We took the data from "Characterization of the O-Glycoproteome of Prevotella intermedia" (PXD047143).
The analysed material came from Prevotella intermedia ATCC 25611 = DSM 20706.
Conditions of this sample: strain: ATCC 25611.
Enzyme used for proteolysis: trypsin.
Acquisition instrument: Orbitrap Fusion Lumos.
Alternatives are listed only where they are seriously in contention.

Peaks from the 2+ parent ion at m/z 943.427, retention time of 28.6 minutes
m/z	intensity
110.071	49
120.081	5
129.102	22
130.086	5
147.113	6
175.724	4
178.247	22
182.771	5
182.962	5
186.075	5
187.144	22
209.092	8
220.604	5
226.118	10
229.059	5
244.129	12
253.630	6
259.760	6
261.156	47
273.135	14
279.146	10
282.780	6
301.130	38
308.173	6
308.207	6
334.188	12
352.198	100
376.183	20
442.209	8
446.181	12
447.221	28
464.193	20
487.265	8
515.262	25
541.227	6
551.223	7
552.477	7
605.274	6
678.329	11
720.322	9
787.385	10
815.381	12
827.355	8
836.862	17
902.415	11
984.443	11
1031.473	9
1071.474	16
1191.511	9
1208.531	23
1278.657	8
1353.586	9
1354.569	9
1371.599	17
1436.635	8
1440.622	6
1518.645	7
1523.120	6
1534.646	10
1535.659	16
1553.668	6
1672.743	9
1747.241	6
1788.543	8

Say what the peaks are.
{"110.071": "immonium H", "120.081": "immonium F", "129.102": "y1-H2O", "130.086": "y1-NH3", "147.113": "y1", "187.144": "a2", "244.129": "y2-NH3", "261.156": "y2", "273.135": "int(HY-CO)", "301.130": "int(HY)", "334.188": "b3-H2O", "352.198": "b3", "376.183": "y3", "447.221": "y4", "464.193": "int(HYY)", "487.265": "a4", "515.262": "b4", "551.223": "int(YYHS)", "678.329": "b5", "720.322": "b11^2+", "787.385": "a6", "815.381": "b6", "827.355": "y13-H2O^2+", "902.415": "b7", "984.443": "y8", "1031.473": "b8-H2O", "1071.474": "y9", "1191.511": "y10-NH3", "1208.531": "y10", "1353.586": "y11-H2O", "1354.569": "y11-NH3", "1371.599": "y11"}

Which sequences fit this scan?
TIHYYHSFFNEADNK
Assignment confidence: 0.99

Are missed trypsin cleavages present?
None present.

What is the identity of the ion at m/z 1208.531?
The peak at m/z 1208.531 is y10: the last 10 residues (HSFFNEADNK), charge 1+.

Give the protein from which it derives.
Uncharacterized protein (PIOMA14_I_0061, A0A0S3UGH3), residues 81 to 95 (other genes whose proteins hold it: 11).

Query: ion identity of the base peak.
The peak at m/z 352.198 comes from b3, that is, the first 3 residues (TIH), charge 1+.